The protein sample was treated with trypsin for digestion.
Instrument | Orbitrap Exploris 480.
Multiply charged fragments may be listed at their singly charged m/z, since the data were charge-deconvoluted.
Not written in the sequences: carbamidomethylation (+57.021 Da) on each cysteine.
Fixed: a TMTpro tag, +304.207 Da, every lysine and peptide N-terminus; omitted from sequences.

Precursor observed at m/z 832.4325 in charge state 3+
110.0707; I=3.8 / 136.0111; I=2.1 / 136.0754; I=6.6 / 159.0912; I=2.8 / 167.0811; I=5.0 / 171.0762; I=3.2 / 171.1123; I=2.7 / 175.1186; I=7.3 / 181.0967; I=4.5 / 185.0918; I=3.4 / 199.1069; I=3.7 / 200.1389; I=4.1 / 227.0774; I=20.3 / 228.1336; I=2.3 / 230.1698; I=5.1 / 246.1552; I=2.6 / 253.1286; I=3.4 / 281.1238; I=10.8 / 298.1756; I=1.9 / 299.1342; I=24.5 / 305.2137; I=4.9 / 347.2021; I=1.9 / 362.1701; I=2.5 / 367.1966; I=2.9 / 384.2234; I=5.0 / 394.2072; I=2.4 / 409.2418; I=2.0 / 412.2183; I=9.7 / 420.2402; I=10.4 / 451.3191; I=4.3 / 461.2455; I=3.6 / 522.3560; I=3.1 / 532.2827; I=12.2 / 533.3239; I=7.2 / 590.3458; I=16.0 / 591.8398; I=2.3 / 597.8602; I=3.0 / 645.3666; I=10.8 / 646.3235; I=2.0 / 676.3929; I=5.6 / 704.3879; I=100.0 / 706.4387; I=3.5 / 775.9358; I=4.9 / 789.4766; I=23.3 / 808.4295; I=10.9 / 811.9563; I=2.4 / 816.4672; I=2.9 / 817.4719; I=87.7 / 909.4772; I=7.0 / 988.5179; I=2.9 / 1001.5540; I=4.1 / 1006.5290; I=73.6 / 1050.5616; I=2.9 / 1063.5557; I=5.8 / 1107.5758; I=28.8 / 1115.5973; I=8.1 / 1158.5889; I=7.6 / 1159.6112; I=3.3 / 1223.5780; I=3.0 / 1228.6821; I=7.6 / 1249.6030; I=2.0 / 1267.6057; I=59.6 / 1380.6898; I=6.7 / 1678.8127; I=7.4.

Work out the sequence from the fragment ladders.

The neutral mass of the precursor (m/z 832.4325, 3+) is 2494.276 Da.

y series, C-terminal end first, starting from the mass of water plus a proton (19.018):
y1 175.1186: +156.1008 = R
y2 246.1552: +71.0366 = A
y3 347.2021: +101.0469 = T
y4 461.2455: +114.0434 = N
y5 532.2827: +71.0372 = A
y6 645.3666: +113.0839 = L/I
y7 808.4295: +163.0629 = Y
y8 909.4772: +101.0477 = T
y9 1006.5290: +97.0518 = P
y10 1107.5758: +101.0468 = T
y11 1267.6057: +160.0299 = C(+57.02)
y12 1380.6898: +113.0841 = L/I
y 1678.8127: +298.1229 = an unread stretch
Final y -> MH+: 816.47 = an unread stretch

b ions, from the N-terminus, starting at a proton (1.007):
b1 420.2402: +419.2329 = D with the terminal +304.21
b2 533.3239: +113.0837 = L/I
b3 590.3458: +57.0219 = G
b4 704.3879: +114.0421 = N
b5 817.4719: +113.0840 = L/I
b7 1001.5540: +184.0821 = a gap that may be P + S (this step gives no order)
b8 1115.5973: +114.0433 = N
b9 1228.6821: +113.0848 = L/I

Reading, N- to C-terminus: DLGNL<184.0821>NLCTPTYLANTAR (unresolved stretches are given as masses). L = Leu or Ile.

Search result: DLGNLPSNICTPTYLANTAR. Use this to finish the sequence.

- PS: calculated 184.085, observed 184.0821
Total: 2494.281 Da calculated, 2494.276 Da from the precursor.

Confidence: secure
Annotation: immonium Y (136.0754); internal PS-H2O (167.0811); internal LG (171.1123); y1 (175.1186); internal TP-H2O (181.0967); internal PS (185.0918); internal TP (199.1069); internal NL-CO (200.1389); internal NL (228.1336); y2 (246.1552); internal PSN-H2O (281.1238); internal LPS (298.1756); internal PSN (299.1342); whole tag (305.2137); y3 (347.2021); internal PTY (362.1701); internal NLPS (412.2183); b1 (420.2402); y4 (461.2455); y5 (532.2827); b2 (533.3239); b3 (590.3458); y6 (645.3666); a4 (676.3929); b4 (704.3879); a5 (789.4766); y7 (808.4295); b5 (817.4719); y8 (909.4772); y9-H2O (988.5179); b7 (1001.5540); y9 (1006.5290); y10 (1107.5758); b8 (1115.5973); b9 (1228.6821); y11-H2O (1249.6030); y11 (1267.6057); y12 (1380.6898); y15 (1678.8127)